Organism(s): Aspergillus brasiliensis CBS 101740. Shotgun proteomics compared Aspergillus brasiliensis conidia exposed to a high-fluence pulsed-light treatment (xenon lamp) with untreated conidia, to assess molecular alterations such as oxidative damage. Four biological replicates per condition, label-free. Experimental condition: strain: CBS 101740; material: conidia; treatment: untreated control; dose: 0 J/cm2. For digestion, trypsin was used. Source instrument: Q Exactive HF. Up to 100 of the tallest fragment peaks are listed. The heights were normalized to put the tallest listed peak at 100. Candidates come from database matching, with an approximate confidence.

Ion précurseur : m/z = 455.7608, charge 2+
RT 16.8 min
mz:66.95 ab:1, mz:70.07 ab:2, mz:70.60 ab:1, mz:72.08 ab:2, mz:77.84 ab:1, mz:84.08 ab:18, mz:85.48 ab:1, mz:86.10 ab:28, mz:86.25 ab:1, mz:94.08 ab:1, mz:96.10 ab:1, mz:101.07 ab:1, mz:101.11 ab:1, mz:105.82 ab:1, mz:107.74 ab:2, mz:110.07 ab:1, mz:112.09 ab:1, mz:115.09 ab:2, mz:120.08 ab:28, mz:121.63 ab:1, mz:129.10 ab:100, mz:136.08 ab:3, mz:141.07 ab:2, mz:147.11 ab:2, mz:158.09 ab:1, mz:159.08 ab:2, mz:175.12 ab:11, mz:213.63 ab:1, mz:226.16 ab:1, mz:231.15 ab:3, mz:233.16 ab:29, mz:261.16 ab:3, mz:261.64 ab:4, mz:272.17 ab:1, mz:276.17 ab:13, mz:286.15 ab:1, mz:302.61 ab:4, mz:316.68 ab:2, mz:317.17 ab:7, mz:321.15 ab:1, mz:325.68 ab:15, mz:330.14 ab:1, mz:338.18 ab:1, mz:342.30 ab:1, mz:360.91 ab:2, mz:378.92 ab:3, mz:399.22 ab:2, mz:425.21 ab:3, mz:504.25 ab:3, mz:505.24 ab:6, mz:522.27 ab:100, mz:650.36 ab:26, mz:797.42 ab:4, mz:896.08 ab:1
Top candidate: LFKPSYR
Estimated confidence: 99%
PTMs: none
Elemental formula: C44H67N11O10
Error: -0.2 ppm
Intensity explained: 69%
Backbone bonds with an ion: 6 of 6
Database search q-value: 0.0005
Species: Aspergillus brasiliensis
Residues the ladder does not order: none
Interpreted peaks: 175.12 (y1); 338.18 (y2); 425.21 (y3); 522.27 (y4); 261.64 (y4++); 650.36 (y5); 325.68 (y5++); 797.42 (y6); 399.22 (y6++); 261.16 (b2); 158.09 (y1-NH3); 321.15 (y2-NH3); 504.25 (y4-H2O); 505.24 (y4-NH3); 316.68 (y5-H2O++); 317.17 (y5-NH3++); 233.16 (a2); 226.16 (internal-KP); 276.17 (internal-FK); 70.07 (imm P); 84.08 (imm K-NH3); 86.10 (imm L/I); 101.11 (imm K); 112.09 (imm R-NH3); 120.08 (imm F); 136.08 (imm Y)